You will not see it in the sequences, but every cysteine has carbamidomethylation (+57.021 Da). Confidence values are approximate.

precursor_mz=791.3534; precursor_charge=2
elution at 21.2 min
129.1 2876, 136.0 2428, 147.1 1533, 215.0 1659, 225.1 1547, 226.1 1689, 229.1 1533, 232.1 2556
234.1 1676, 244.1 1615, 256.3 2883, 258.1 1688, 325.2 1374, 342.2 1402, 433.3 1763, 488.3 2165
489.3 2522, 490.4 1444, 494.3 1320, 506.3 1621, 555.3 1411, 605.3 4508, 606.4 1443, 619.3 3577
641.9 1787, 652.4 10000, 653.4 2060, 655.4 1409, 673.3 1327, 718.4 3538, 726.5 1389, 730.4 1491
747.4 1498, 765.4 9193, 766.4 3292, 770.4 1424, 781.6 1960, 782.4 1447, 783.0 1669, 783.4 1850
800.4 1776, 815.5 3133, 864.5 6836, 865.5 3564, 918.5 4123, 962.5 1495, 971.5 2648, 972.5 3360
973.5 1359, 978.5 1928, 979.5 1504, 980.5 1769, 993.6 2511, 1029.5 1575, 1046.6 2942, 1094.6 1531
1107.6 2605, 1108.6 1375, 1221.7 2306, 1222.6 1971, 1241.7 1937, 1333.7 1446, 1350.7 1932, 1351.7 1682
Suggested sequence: ACENNEVISNFER
Conf.: confident, 99%
Elemental formula: C64H100N20O25S
Calculated mass: 1580.6889 Da
Bonds covered: 7 of 12
Protein: Uncharacterized protein (Nmar_1522, A9A4W4)
Order not shown by the fragments: A1-C2, S9-R13
Matched peaks: 232.1 is b2; 652.4 is y5; 653.4 is y5 iso1; 718.4 is b6; 765.4 is y6; 766.4 is y6 iso1; 800.4 is b7-NH3; 864.5 is y7; 865.5 is y7 iso1; 993.6 is y8; 1107.6 is y9; 1108.6 is y9 iso1; 1221.7 is y10; 1222.6 is y10 iso1; 1333.7 is y11-NH3; 1350.7 is y11; 1351.7 is y11 iso1

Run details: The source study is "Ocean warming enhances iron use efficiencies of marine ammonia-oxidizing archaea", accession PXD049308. Sample origin: Nitrosopumilus maritimus SCM1. Conditions of this sample: strain: SCM1; material: whole cells; medium: trace metal clean medium with 1 mM ammonia. The proteins were cleaved with trypsin. Instrument of acquisition: Orbitrap Fusion. Fragments were measured at unit resolution, so match them within 0.5 m/z.